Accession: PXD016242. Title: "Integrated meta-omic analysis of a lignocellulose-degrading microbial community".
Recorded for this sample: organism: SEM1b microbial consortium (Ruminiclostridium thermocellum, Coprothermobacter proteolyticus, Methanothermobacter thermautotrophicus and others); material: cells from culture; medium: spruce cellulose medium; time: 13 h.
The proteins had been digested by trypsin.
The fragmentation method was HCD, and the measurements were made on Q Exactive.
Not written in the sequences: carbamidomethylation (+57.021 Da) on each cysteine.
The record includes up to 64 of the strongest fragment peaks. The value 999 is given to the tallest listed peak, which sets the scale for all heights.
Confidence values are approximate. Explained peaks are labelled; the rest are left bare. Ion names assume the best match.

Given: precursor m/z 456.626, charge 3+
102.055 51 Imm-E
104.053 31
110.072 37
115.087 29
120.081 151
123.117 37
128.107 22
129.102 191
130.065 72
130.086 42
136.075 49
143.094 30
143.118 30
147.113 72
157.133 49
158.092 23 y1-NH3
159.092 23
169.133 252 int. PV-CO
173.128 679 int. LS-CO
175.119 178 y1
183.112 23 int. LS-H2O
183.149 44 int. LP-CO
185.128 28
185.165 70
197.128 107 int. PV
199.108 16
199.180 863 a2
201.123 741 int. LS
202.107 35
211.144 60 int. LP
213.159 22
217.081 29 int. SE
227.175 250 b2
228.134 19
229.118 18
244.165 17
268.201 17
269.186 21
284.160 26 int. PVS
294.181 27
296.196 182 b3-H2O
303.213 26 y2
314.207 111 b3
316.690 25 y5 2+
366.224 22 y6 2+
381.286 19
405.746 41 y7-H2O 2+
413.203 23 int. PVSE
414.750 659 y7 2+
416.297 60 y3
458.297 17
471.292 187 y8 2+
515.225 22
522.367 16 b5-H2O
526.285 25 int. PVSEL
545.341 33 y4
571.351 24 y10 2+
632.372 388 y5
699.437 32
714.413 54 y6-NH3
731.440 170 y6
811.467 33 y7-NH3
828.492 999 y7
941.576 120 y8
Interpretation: LLSILPVSELKR, almost certain, 99%
Modified residues: none | Molecular formula: C63H114N16O17 | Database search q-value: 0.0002 | Protein: V-type ATP synthase beta chain (atpB, L7VP93) | Neutral mass: 1366.856 Da | Residues whose order the peaks leave open: none